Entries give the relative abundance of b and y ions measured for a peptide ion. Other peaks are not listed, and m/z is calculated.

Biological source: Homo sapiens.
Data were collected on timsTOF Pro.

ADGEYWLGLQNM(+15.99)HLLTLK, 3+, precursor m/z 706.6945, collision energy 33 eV
1396.798 (14) <y12>,
1283.714 (33) <y11>,
1113.609 (37) <y9>,
1024.020 (48) <y17^2>,
985.550 (60) <y8>,
966.506 (24) <y16^2>,
937.995 (37) <y15^2>,
892.384 (37) <b8>,
873.474 (20) <y14^2>,
871.507 (26) <y7>,
835.362 (42) <b7>,
791.942 (56) <y13^2>,
724.472 (70) <y6>,
722.278 (28) <b6>,
698.903 (100) <y12^2>,
642.361 (50) <y11^2>,
613.850 (69) <y10^2>,
587.413 (42) <y5>,
536.199 (5) <b5>,
493.279 (50) <y8^2>,
474.329 (50) <y4>,
373.135 (60) <b4>,
361.245 (35) <y3>,
260.197 (48) <y2>

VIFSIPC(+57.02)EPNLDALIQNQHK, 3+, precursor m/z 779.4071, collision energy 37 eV
1066.564 (59) <y9>,
951.537 (15) <y8>,
946.470 (83) <b8>,
945.481 (87) <y16^2>,
888.939 (90) <y15^2>,
840.412 (52) <y14^2>,
767.416 (97) <y6>,
760.397 (62) <y13^2>,
695.875 (63) <y12^2>,
654.332 (100) <y5>,
560.344 (90) <b5>,
526.273 (64) <y4>,
476.272 (47) <y8^2>,
447.260 (79) <b4>,
412.230 (69) <y3>,
360.228 (47) <b3>

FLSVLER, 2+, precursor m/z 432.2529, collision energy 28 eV
716.430 (10) <y6>,
603.346 (100) <y5>,
516.314 (16) <y4>,
417.246 (8) <y3>,
304.162 (7) <y2>,
261.160 (10) <b2>

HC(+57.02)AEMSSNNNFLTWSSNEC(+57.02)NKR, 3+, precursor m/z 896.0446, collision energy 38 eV
1405.562 (38) <b12>,
1292.478 (66) <b11>,
1281.564 (58) <y10>,
1275.034 (68) <y21^2>,
1195.018 (52) <y20^2>,
1180.516 (58) <y9>,
1159.500 (55) <y19^2>,
1145.410 (65) <b10>,
1031.367 (76) <b9>,
994.437 (92) <y8>,
985.942 (62) <y16^2>,
907.405 (77) <y7>,
890.364 (76) <b15^2>,
820.373 (82) <y6>,
803.281 (49) <b7>,
753.809 (76) <b13^2>,
716.249 (49) <b6>,
703.285 (100) <b12^2>,
697.828 (93) <y11^2>,
641.286 (100) <y10^2>,
629.217 (96) <b5>,
577.287 (62) <y4>,
573.209 (75) <b10^2>,
516.187 (64) <b9^2>,
497.722 (88) <y8^2>,
369.134 (91) <b3>,
298.097 (75) <b2>

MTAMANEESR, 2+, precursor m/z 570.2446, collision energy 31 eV
1008.441 (62) <y9>,
907.394 (100) <y8>,
836.357 (91) <y7>,
705.316 (86) <y6>,
634.279 (41) <y5>,
520.236 (40) <y4>,
506.210 (55) <b5>,
391.194 (86) <y3>

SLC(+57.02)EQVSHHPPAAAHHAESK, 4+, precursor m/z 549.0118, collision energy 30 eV
1252.618 (29) <y12>,
1115.559 (42) <y11>,
1078.474 (30) <b9>,
1018.506 (31) <y10>,
996.958 (31) <y18^2>,
921.454 (29) <y9>,
852.422 (26) <y16^2>,
850.417 (4) <y8>,
788.392 (35) <y15^2>,
779.379 (32) <y7>,
743.349 (23) <b14^2>,
738.858 (49) <y14^2>,
717.324 (25) <b6>,
708.342 (34) <y6>,
672.312 (25) <b12^2>,
626.813 (62) <y12^2>,
618.255 (37) <b5>,
571.283 (57) <y5>,
558.283 (37) <y11^2>,
509.757 (100) <y10^2>,
490.197 (32) <b4>,
461.230 (36) <y9^2>,
434.225 (35) <y4>,
363.187 (36) <y3>,
361.154 (33) <b3>

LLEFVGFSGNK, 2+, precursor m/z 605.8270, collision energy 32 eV
1097.563 (60) <y10>,
984.479 (28) <y9>,
855.436 (50) <y8>,
708.367 (59) <y7>,
609.299 (100) <y6>,
552.278 (44) <y5>,
503.286 (69) <b4>,
405.209 (59) <y4>,
356.218 (83) <b3>,
318.177 (68) <y3>,
261.156 (81) <y2>,
227.175 (56) <b2>

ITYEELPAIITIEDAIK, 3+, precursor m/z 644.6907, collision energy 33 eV
1183.693 (9) <y11>,
1086.641 (9) <y10>,
1015.603 (42) <y9>,
917.461 (19) <b8>,
902.519 (38) <y8>,
846.424 (31) <b7>,
789.435 (55) <y7>,
749.372 (31) <b6>,
688.388 (70) <y6>,
636.288 (24) <b5>,
592.350 (79) <y11^2>,
575.304 (100) <y5>,
446.261 (27) <y4>,
331.234 (40) <y3>

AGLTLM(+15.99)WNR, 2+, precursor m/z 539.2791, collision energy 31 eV
1006.514 (9) <y8>,
949.492 (62) <y7>,
836.408 (79) <y6>,
735.361 (76) <y5>,
622.277 (63) <y4>,
475.241 (100) <y3>,
343.198 (62) <b4>,
289.162 (40) <y2>

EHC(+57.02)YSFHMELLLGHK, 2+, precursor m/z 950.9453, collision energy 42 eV
1311.688 (55) <y11>,
1077.587 (93) <y9>,
961.362 (30) <b7>,
809.488 (64) <y7>,
680.445 (100) <y6>,
677.235 (96) <b5>,
590.203 (37) <b4>,
567.361 (51) <y5>,
454.277 (64) <y4>,
267.109 (86) <b2>